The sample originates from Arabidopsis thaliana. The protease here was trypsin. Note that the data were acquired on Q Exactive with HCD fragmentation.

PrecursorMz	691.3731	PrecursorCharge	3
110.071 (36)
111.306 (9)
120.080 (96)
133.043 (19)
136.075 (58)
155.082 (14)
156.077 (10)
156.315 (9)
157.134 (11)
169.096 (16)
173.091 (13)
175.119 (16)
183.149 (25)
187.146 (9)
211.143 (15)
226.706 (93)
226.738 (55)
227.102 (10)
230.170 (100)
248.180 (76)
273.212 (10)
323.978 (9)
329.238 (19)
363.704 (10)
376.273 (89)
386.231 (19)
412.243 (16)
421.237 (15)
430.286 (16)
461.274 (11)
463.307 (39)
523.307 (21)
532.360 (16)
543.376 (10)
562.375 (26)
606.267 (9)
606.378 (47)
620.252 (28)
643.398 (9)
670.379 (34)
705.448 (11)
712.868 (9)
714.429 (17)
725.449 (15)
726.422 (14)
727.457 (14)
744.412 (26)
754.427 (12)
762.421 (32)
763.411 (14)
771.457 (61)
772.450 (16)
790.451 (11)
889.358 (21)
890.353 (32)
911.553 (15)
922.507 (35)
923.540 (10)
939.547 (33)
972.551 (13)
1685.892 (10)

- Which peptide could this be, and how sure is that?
  * [TMT6plex]-VTIGNGPAFGC[Carbamidomethyl]VFM[Oxidation]K[TMT6plex] 0.99

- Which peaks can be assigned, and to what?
  376.273: y(1)
523.307: y(2)
670.379: y(3)
329.238: b(1)
430.286: b(2)
543.376: b(3)
714.429: b(5)
771.457: b(6)
939.547: b(8)
606.378: y(3)-CH4SO
705.448: y(4)-CH4SO
754.427: b(6)-NH3
922.507: b(8)-NH3
911.553: a(8)
120.080: F immonium
133.043: C(cam) immonium
230.170: cleaved tag
772.450: b(6) isotope